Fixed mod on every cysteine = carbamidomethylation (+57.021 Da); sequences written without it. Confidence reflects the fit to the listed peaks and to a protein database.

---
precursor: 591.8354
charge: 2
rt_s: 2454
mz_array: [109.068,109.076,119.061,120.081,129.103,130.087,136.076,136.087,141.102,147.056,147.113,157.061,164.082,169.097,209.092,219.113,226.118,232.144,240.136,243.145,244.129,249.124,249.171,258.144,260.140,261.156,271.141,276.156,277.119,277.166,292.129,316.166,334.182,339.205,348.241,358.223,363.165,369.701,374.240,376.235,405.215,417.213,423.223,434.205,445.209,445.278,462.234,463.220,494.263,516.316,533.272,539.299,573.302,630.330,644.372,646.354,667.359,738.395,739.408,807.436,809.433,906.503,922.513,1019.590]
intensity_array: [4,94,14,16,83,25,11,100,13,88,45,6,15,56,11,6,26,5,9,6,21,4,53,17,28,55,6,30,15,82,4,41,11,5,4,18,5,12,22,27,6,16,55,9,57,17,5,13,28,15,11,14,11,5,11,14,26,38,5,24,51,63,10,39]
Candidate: (+26.02)-HLVYQAAINK
Assignment confidence: likely
Observed mass: 1181.656 Da
Explained peaks: 129.103 -> y_1-H2O+ | 130.087 -> y_1-NH3+ | 136.076 -> imm Y | 136.087 -> a_1+ | 147.113 -> y_1+ | 164.082 -> b_1+ | 243.145 -> y_2-H2O+ | 244.129 -> y_2-NH3+ | 249.171 -> a_2+ | 261.156 -> y_2+ | 271.141 -> QAA internal | 277.166 -> b_2+ | 292.129 -> YQ internal | 334.182 -> b_5++ | 348.241 -> a_3+ | 358.223 -> b_3-H2O+ | 363.165 -> YQA internal | 369.701 -> b_6++ | 374.240 -> y_3+ | 376.235 -> b_3+ | 434.205 -> YQAA internal | 445.278 -> y_4+ | 462.234 -> VYQA internal | 516.316 -> y_5+ | 539.299 -> b_4+ | 644.372 -> y_6+ | 667.359 -> b_5+ | 738.395 -> b_6+ | 807.436 -> y_7+ | 809.433 -> b_7+ | 906.503 -> y_8+ | 922.513 -> b_8+ | 1019.590 -> y_9+

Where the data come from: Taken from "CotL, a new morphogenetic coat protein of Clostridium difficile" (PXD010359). Organism(s): Clostridioides difficile 630. The sample: strain: 630; material: spores; extract: total spore proteins, urea 8 M. Protease: trypsin. Measured on Q Exactive HF (HCD).